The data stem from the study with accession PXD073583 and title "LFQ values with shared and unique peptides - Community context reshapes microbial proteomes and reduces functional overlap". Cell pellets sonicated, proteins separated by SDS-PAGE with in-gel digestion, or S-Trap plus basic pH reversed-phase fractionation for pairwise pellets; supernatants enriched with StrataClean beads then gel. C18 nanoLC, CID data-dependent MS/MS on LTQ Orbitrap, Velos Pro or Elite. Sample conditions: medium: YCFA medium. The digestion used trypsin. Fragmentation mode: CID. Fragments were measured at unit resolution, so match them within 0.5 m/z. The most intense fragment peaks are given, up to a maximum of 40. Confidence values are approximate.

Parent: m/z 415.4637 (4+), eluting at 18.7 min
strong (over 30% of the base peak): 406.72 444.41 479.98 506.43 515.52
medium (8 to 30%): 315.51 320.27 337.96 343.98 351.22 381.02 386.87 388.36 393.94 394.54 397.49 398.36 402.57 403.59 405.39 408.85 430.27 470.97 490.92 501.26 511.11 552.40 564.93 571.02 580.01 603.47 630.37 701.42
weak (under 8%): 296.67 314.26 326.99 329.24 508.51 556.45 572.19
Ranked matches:
- KADDAEAATEEKPKR (almost certain, 99%)
PTMs: none
Monoisotopic mass: 1657.8271 Da
Matched intensity: 41%
Cleavages seen: 7 of 14
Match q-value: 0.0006
Peak assignments:
| m/z | ion |
|---|---|
| 329.24 | y5++ |
| 393.94 | y6++ |
| 444.41 | y7++ |
| 296.67 | y7+++ |
| 479.98 | y8++ |
| 515.52 | y9++ |
| 580.01 | y10++ |
| 430.27 | b4 |
| 501.26 | b5 |
| 701.42 | b7 |
| 351.22 | b7++ |
| 386.87 | b8++ |
| 630.37 | b6 or b12++ |